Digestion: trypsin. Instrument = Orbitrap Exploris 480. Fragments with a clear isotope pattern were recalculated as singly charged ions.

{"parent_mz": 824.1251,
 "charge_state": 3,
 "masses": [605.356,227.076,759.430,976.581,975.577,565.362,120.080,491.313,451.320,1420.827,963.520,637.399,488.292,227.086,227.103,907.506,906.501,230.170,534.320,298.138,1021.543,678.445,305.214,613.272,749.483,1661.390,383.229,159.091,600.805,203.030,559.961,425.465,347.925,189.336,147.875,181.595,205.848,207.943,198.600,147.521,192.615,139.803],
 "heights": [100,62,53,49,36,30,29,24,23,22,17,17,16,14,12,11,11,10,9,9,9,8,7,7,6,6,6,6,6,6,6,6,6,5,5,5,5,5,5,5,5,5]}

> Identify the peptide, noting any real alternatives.
[TMTpro]-SVNPGFGGQSFIPEALNK[TMTpro] 0.99

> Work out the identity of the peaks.
imm F (120.080), int(PE) (227.103), int(PEA) (298.138), cleaved tag (305.214), y1+ (451.320), y6++ (488.292), b2+ (491.313), y2+ (565.362), b3+ (605.356), y3+ (678.445), y4+ (749.483), b5+ (759.430), b6+ (906.501), b6+ 13C (907.506), b7+ (963.520), y6+ (975.577)

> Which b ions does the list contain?
b2, b3, b5, b6 and b7.

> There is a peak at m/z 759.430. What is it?
That's b5+ at m/z 759.430, in other words the first 5 residues (SVNPG), charge 1+.